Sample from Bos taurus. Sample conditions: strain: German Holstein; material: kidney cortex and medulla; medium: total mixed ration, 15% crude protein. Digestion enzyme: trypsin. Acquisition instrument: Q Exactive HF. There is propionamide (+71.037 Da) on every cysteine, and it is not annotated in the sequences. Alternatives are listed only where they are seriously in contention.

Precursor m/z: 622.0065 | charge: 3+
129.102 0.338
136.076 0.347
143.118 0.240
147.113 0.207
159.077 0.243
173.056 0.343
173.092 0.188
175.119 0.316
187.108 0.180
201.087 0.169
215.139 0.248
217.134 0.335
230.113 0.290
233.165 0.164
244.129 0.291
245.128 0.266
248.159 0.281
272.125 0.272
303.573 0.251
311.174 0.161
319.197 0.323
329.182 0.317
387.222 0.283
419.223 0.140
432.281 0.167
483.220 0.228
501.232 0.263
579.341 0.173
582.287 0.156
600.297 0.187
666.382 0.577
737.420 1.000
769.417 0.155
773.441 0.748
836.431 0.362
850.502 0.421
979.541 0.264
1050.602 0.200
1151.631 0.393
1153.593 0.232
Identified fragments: y1-H2O+ at 129.10 | y1+ at 147.11 | SA internal at 159.08 | b2+ at 173.06 | TA internal at 173.09 | VS internal at 187.11 | AE internal at 201.09 | IT internal at 215.14 | SAA internal at 230.11 | a3+ at 244.13 | y2+ at 248.16 | b3+ at 272.13 | y3+ at 319.20 | VSAA internal at 329.18 | y4+ at 432.28 | b6-H2O+ at 483.22 | b6+ at 501.23 | b7-H2O+ at 582.29 | b7+ at 600.30 | y6+ at 666.38 | y7+ at 737.42 | y8+ at 850.50 | y9+ at 979.54 | y11+ at 1151.63
Rank 1: DGVSAAVITAELASFLATK
Est. probability: 99%
Mods: none
Formula: C83H138N20O28
Monoisotopic mass: 1862.9989 Da
Mass error: -0.7 ppm
Share of listed intensity explained: 63%
Cleavages seen: 13 of 18
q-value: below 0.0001
Protein's organism: Bos taurus
Order not shown by the fragments: D1-G2, S4-A6, T9-A10, S14-F15